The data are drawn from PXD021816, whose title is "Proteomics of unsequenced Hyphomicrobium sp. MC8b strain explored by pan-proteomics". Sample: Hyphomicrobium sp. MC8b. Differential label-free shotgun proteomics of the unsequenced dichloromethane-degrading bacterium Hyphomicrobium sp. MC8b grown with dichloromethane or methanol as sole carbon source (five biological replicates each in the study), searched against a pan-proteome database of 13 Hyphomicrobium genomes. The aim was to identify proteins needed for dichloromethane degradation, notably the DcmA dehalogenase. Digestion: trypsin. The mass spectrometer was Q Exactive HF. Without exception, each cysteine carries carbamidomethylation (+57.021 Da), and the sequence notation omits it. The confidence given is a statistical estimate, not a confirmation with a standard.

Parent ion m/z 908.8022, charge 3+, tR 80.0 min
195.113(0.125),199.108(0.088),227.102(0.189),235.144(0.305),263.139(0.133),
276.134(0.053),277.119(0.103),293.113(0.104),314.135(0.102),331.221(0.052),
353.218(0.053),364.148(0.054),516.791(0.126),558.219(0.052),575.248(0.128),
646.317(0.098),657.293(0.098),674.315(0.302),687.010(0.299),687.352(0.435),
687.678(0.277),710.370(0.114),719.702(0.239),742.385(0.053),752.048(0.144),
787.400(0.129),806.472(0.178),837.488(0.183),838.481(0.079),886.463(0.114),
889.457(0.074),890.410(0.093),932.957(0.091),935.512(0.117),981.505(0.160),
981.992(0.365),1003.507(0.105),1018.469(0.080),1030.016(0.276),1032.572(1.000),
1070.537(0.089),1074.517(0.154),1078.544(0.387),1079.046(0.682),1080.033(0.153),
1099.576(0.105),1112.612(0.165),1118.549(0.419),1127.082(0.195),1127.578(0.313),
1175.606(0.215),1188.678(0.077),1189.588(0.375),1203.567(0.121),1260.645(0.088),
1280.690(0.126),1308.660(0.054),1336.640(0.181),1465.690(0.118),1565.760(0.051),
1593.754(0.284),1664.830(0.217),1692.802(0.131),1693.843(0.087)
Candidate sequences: {"VYEAIVRGDDAFEAGVPESFNVLVK": 0.90}
Formula: C124H190N30O39 | Mass error: +1.5 ppm | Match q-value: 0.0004
Matched peaks: {"806.472": "y7", "935.512": "y8", "1032.572": "y9", "516.791": "y9 2+", "1188.678": "y11", "263.139": "b2", "1003.507": "b9", "1118.549": "b10", "1189.588": "b11", "1336.640": "b12", "1465.690": "b13", "1593.754": "b15", "1692.802": "b16", "235.144": "a2", "1308.660": "a12", "1565.760": "a15", "1664.830": "a16", "314.135": "int. PES", "364.148": "int. YEA", "575.248": "int. PESFN", "674.315": "int. PESFNV"}